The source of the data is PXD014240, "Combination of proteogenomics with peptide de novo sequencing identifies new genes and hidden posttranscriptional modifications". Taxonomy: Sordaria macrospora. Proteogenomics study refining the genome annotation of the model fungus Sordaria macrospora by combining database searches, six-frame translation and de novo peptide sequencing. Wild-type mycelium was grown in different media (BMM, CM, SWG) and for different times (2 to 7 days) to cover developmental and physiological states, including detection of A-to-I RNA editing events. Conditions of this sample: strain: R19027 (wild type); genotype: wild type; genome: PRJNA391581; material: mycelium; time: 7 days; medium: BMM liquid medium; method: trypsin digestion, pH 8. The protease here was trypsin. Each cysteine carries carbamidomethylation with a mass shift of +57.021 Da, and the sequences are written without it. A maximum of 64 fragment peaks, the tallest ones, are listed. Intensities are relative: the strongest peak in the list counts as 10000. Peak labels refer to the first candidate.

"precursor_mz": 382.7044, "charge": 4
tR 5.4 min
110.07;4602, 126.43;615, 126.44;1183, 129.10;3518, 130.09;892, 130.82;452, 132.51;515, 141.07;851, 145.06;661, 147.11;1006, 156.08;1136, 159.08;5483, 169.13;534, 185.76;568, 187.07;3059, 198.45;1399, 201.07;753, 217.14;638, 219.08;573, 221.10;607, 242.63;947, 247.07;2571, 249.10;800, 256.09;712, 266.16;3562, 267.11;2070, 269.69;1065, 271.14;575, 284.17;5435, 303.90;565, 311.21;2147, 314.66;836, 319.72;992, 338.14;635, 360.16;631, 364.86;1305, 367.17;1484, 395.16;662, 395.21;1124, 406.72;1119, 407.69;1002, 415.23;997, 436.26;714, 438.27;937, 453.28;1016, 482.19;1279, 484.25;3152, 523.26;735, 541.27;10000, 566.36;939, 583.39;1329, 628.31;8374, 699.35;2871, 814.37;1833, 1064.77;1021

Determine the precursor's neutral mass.
1526.788 Da, from (m/z − 1.00728) × 4.

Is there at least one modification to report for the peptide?
The answer is no.

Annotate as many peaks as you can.
H immonium at 110.07, b2^2+ at 129.10, y1-NH3 at 130.09, internal AS-H2O at 141.07, internal SG at 145.06, y1 at 147.11, internal AS at 159.08, internal DA at 187.07, internal MD-CO at 219.08, y4^2+ at 242.63, internal MD at 247.07, internal EH-H2O at 249.10, y2-H2O at 266.16, internal EH at 267.11, y5^2+ at 271.14, y2 at 284.17, y6^2+ at 314.66, internal AEH at 338.14, y3-H2O at 395.21, b7-NH3^2+ at 406.72, y8^2+ at 407.69, b7^2+ at 415.23, b4-NH3 at 453.28, y4 at 484.25, y5-H2O at 523.26, y5 at 541.27, b5-NH3 at 566.36, b5 at 583.39, y6 at 628.31, y7 at 699.35, y8 at 814.37

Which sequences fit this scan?
  KKVNLMDASGAEHK - very strong

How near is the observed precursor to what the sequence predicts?
Theory gives m/z 382.7042; the error is then +0.6 ppm.

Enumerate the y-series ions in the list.
y1, y2, y4, y5, y6, y7 and y8.

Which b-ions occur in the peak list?
b2, b5 and b7.